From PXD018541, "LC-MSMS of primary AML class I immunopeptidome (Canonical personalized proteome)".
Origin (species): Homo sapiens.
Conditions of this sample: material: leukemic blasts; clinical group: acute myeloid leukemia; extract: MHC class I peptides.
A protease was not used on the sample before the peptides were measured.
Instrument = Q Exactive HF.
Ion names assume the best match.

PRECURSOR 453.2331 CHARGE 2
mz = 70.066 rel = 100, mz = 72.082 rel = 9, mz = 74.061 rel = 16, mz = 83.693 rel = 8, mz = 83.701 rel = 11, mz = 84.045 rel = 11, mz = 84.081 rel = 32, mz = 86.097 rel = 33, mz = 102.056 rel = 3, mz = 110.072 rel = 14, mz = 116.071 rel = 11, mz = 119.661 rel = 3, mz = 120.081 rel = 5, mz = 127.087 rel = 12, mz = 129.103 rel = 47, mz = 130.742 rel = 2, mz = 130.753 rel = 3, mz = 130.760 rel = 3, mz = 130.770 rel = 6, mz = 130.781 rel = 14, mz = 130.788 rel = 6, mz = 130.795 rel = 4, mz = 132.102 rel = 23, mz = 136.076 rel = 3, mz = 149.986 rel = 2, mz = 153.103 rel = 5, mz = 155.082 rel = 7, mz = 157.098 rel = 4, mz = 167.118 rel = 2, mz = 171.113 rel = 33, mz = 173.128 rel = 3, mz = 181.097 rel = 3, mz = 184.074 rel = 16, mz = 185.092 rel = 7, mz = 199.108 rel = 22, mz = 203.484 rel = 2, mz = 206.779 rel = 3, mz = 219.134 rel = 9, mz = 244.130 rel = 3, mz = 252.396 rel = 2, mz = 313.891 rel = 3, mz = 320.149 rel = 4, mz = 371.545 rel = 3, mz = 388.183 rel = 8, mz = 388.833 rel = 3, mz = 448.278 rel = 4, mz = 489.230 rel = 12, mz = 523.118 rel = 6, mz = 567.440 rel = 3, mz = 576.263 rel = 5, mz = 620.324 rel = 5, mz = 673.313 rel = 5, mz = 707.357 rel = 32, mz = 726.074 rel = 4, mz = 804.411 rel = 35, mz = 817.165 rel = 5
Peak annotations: {"y(1)": 132.102, "y(2)": 219.134, "y(4)": 448.278, "y(6)": 620.324, "y(7)": 707.357, "y(8)": 804.411, "b(2)": 199.108, "b(2)-18": 181.097, "a(1)": 74.061, "a(2)": 171.113, "int(PS-28)": 157.098, "int(PS)": 185.092, "int(DK)": 244.130, "int(SGDK)": 388.183, "imm. P": 70.066, "imm. K-17": 84.081, "imm. L/I": 86.097}
Sequence: TPSGDKTSL [very strong]
Calculated mass: 904.4502 Da; Source protein: Annexin A6 (ANXA6, P08133); Location: 535-543